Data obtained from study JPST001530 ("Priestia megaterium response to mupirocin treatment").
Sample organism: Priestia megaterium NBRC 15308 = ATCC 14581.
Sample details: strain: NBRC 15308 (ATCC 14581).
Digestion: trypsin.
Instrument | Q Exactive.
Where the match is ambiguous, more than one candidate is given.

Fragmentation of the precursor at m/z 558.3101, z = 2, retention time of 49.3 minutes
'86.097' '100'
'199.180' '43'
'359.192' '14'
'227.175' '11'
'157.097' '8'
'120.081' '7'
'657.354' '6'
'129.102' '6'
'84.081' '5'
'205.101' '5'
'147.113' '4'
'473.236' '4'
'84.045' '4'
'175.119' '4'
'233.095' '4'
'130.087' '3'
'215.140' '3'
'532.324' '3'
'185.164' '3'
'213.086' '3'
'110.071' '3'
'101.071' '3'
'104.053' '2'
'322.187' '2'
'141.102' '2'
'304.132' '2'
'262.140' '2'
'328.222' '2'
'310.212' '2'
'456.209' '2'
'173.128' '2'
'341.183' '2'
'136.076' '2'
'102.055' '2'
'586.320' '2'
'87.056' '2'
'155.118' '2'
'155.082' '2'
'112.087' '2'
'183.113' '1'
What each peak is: y1 +K 147.113 | y2 +D 262.140 | y3 +P 359.192 | y4 +N 473.236 | y5 +I 586.320 | y6 +A 657.354 | b2 +IL 227.175 | b3 +T 328.222 | y1-H2O 129.102 | y1-NH3 130.087 | y3-H2O 341.183 | y4-NH3 456.209 | b3-H2O 310.212 | a2 199.180 | internal TM-CO 205.101 | internal PD 213.086 | internal LT 215.140 | internal TM 233.095 | internal TMA 304.132 | imm(K-NH3) 84.081 | imm(L/I) 86.097 | imm(N) 87.056 | imm(M) 104.053
Proposed peptides:
1) ILTMAINPDK | 99%
Elemental formula: C49H86N12O15S
Precursor error: +0.0 ppm
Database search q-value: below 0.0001
Organism: Priestia megaterium
Order taken from the database: none